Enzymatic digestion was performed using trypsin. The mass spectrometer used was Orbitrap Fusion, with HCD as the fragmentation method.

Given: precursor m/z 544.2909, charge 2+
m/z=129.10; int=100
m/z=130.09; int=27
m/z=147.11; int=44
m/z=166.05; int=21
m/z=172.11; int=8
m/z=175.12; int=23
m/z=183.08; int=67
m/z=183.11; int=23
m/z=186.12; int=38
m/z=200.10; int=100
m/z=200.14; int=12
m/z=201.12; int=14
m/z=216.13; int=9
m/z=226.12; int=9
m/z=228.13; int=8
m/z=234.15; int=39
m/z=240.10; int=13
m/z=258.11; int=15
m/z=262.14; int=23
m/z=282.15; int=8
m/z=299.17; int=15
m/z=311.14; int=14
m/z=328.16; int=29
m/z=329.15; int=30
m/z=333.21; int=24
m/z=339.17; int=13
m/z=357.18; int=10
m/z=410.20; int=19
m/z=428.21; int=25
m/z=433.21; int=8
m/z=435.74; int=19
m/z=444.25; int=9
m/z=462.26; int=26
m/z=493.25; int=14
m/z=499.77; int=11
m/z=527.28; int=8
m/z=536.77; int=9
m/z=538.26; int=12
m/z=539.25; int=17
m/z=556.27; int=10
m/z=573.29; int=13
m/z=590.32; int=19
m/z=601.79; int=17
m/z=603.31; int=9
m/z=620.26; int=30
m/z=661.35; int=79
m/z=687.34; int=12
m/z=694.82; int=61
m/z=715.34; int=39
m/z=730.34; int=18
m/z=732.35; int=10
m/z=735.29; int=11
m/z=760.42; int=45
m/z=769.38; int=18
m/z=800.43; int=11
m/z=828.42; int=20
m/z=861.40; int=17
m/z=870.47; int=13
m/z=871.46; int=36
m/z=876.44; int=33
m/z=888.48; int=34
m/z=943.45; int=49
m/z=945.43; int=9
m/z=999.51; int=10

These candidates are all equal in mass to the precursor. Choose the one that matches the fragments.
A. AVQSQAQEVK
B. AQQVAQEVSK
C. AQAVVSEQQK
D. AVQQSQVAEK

AQQVAQEVSK, choice B.

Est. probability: 0.99
Peak assignments:
129.10,y1-H2O
130.09,y1-NH3
147.11,y1
172.11,a2
183.08,b2-NH3
200.10,b2
200.14,internal QV-CO
216.13,y2-H2O
228.13,internal QV
234.15,y2
240.10,internal QE-H2O
258.11,internal QE
299.17,internal QVA
311.14,b3-NH3
328.16,b3
329.15,internal AQE
333.21,y3
339.17,internal QEV-H2O
357.18,internal QEV
410.20,b4-NH3
428.21,internal VAQE
435.74,y8-H2O²⁺
444.25,y4-H2O
462.26,y4
499.77,y9-H2O²⁺
573.29,y5-NH3
590.32,y5
661.35,y6
760.42,y7
870.47,y8-H2O
871.46,y8-NH3
888.48,y8
999.51,y9-NH3